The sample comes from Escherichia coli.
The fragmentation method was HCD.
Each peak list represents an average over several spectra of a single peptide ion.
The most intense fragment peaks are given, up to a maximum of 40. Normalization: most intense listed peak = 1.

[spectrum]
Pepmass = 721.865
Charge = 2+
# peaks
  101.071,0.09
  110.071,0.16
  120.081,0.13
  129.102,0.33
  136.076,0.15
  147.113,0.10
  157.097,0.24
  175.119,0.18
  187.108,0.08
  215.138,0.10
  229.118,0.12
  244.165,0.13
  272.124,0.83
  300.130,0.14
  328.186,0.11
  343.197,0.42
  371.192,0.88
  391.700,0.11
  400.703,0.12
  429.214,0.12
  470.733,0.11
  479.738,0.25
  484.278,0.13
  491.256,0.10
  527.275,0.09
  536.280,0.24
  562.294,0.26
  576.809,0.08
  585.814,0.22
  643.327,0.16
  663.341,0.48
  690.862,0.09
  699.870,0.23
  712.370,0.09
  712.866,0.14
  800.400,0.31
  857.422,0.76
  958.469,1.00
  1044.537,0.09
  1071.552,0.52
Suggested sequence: LD[Carboxy]VLTGHTATNTR
Confidence: almost certain, 99%
Formula: C59H99N19O23
Monoisotopic mass: 1441.7161 Da
Backbone bonds with an ion: 9 of 12
Labelled peaks: immonium H 110.07 | y(1) 175.12 | internal LT 215.14 | y(7)-H2O 2+ 391.70 | y(7) 2+ 400.70 | y(8) 2+ 429.21 | y(9)-H2O 2+ 470.73 | y(9) 2+ 479.74 | y(4) 491.26 | y(10) 2+ 536.28 | y(5) 562.29 | y(11)-H2O 2+ 576.81 | y(11) 2+ 585.81 | b(6) 643.33 | y(6) 663.34 | prec-H2O 2+ 712.87 | y(7) 800.40 | y(8) 857.42 | y(9) 958.47 | y(10) 1071.55